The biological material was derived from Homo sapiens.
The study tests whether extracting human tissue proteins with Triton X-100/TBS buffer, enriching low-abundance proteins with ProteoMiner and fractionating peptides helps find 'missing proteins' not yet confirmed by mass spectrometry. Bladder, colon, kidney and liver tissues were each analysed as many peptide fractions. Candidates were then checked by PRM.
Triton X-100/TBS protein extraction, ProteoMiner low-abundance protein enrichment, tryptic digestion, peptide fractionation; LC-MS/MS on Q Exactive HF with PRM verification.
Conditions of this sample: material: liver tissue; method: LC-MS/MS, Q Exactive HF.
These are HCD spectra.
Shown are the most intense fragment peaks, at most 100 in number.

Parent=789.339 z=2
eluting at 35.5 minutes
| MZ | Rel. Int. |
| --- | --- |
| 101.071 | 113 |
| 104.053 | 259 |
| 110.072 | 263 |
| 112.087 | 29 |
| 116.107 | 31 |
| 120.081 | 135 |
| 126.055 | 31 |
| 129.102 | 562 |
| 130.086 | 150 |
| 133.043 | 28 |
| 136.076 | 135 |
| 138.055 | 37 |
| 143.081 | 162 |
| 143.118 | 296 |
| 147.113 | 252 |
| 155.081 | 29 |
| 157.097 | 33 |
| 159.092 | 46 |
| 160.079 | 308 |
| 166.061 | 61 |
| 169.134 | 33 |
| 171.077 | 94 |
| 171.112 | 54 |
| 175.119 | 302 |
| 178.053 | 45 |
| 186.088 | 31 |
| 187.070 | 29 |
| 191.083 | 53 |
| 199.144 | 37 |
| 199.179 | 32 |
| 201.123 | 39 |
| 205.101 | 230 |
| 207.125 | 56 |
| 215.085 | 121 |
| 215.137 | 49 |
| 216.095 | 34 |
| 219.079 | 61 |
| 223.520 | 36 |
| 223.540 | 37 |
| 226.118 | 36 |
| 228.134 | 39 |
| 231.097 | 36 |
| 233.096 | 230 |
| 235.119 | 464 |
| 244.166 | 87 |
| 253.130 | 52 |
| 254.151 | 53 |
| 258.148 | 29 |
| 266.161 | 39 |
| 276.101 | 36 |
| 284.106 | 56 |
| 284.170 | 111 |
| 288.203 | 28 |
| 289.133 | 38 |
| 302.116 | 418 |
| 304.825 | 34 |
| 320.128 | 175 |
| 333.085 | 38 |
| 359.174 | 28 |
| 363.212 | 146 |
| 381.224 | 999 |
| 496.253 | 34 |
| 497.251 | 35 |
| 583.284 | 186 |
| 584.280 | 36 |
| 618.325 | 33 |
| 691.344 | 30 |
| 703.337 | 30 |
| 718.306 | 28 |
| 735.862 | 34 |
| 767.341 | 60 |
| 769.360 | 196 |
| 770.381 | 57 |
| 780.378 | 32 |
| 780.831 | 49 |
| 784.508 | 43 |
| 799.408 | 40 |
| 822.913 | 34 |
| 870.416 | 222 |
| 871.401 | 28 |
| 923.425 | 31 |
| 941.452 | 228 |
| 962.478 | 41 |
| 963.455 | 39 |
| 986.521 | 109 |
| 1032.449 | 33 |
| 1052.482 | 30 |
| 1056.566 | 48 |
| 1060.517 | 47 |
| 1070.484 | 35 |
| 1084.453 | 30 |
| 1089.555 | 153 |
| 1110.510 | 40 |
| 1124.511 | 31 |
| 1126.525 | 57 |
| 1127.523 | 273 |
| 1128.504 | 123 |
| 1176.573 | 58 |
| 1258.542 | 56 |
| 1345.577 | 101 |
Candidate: MTSMGQ[Deamidated]ATWSDPHK (confidence 99%)
Modifications: deamidation on Q6; Formula: C66H100N18O23S2; Monoisotopic mass: 1576.6650 Da; Protein: L-xylulose reductase (DCXR, Q7Z4W1); Organism: Homo sapiens; Observed mass: 1576.663 Da; Residues whose order the peaks leave open: M1-T2
Peak identities: 381.224: y3 | 129.102: y1-H2O | 235.119: internal PH | 302.116: b3-H2O | 1127.523: y10 | 110.072: imm. H | 104.053: imm. M | 147.113: y1 | 205.101: a2 | 233.096: b2 | 941.452: y8 | 870.416: y7 | 769.360: y6 | 583.284: y5 | 320.128: b3 | 130.086: y1-NH3 | 363.212: y3-H2O | 215.085: b2-H2O | 284.170: y2 | 1345.577: y12 | 219.079: internal SM | 207.125: internal PH-CO | 1258.542: y11 | 191.083: internal SM-CO | 780.831: p-NH3++ | 159.092: imm. W | 266.161: y2-H2O | 276.101: internal SMG | 1070.484: y9 | 496.253: y4 | 923.425: y8-H2O | 1052.482: y9-H2O | 187.070: internal GQ[Deamidated] | 359.174: internal ATW